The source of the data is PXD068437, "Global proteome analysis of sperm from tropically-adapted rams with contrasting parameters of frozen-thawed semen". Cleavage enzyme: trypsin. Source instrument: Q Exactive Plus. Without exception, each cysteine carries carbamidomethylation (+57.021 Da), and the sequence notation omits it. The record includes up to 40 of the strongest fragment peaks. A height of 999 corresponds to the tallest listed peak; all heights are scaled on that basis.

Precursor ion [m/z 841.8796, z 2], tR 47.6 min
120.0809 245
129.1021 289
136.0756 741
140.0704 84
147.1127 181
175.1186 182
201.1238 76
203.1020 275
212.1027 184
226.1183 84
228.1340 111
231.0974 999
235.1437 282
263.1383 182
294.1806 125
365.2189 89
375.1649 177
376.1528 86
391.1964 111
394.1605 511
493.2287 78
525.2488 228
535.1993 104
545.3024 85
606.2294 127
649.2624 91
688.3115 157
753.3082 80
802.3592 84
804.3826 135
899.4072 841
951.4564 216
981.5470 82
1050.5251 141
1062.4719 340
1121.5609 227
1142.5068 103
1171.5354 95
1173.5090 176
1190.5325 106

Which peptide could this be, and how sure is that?
TEYVQYPNYCAFK (secure, 99%)

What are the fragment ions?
[(120.0809, "immonium F"), (129.1021, "y1-H2O"), (136.0756, "immonium Y"), (147.1127, "y1"), (203.1020, "a2"), (212.1027, "PN internal"), (228.1340, "VQ internal"), (231.0974, "b2"), (235.1437, "YV-CO internal"), (263.1383, "YV internal"), (294.1806, "y2"), (365.2189, "y3"), (375.1649, "YPN internal"), (376.1528, "b3-H2O"), (391.1964, "YVQ internal"), (394.1605, "b3"), (493.2287, "b4"), (525.2488, "y4"), (535.1993, "PNYC internal"), (606.2294, "PNYCA internal"), (688.3115, "y5"), (802.3592, "y6"), (899.4072, "y7"), (1062.4719, "y8"), (1173.5090, "y9-NH3"), (1190.5325, "y9")]